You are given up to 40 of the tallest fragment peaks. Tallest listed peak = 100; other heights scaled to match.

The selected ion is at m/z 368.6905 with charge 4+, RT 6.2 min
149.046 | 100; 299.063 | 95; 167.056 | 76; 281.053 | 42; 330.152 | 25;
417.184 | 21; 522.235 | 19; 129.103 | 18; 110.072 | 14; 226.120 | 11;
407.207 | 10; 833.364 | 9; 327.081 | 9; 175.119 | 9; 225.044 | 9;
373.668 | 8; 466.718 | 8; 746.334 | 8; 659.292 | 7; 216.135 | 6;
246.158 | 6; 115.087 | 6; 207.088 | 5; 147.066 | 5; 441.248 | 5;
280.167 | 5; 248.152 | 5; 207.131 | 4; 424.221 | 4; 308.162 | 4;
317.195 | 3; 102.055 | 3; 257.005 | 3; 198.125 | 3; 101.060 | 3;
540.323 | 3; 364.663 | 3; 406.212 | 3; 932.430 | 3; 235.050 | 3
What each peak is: {"175.119": "y1+ +R", "407.207": "y3+ +TM", "522.235": "y4+ +D", "659.292": "y5+ +H", "330.152": "y5++", "746.334": "y6+ +S", "373.668": "y6++", "833.364": "y7+ +S", "417.184": "y7++", "932.430": "y8+ +V", "466.718": "y8++", "216.135": "b2+ +SK", "441.248": "b4+ +PQ", "540.323": "b5+ +V", "364.663": "y6-H2O++", "198.125": "b2-H2O+", "424.221": "b4-NH3+", "110.072": "immonium H"}
Ranked matches:
1) SKPQVVSSHDTMR [confident, 99%]
Modified residues: none
Chemical formula: C60H102N20O21S
Calculated mass: 1470.7249 Da
Precursor error: +5.4 ppm
Intensity explained: 28%
Backbone bonds with an ion: 9 of 12
Neutral mass: 1470.733 Da

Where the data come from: The material is from Saccharomyces cerevisiae. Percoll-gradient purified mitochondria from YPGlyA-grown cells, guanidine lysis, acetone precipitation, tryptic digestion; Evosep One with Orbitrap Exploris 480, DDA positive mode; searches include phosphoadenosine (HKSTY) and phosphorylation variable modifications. The sample: material: mitochondria; genotype: fmp40 deletion; method: Orbitrap Exploris 480, DDA positive mode. Protease used: trypsin. The spectra were recorded with HCD fragmentation.